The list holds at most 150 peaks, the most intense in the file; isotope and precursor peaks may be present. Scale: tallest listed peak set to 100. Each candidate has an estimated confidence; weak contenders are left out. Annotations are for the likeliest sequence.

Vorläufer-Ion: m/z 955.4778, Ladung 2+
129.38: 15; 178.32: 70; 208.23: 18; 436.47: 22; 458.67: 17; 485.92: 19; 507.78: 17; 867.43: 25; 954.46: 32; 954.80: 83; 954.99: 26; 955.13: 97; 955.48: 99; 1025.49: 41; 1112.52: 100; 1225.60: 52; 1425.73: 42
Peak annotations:
867.43 → y7
1025.49 → y9
1112.52 → y10
1225.60 → y11
1425.73 → y13
955.48 → prec++
Best hit: VANEASLLSASSSFEEIR
Estimated confidence: highly likely, 90%
Other contenders: none in contention
PTMs: none; Chemical formula: C81H132N22O31; Precursor mass error: -1.0 ppm; Explained intensity: 46%; Bonds covered: 5 of 17; Order not fixed by the main ion series: V1-A5, S6-L7, A10-S11, S12-R18

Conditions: Species in the dataset: Yarrowia lipolytica and Rhodotorula toruloides. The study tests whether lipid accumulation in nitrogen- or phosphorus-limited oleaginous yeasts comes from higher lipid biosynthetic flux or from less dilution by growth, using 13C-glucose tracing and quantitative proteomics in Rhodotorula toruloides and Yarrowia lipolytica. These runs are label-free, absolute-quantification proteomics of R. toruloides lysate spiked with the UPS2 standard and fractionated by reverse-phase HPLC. Recorded for this sample: strain: IFO0880; material: cells; method: label-free data-dependent acquisition, Orbitrap Fusion Lumos. enzyme=trypsin. Spectra were acquired by HCD fragmentation.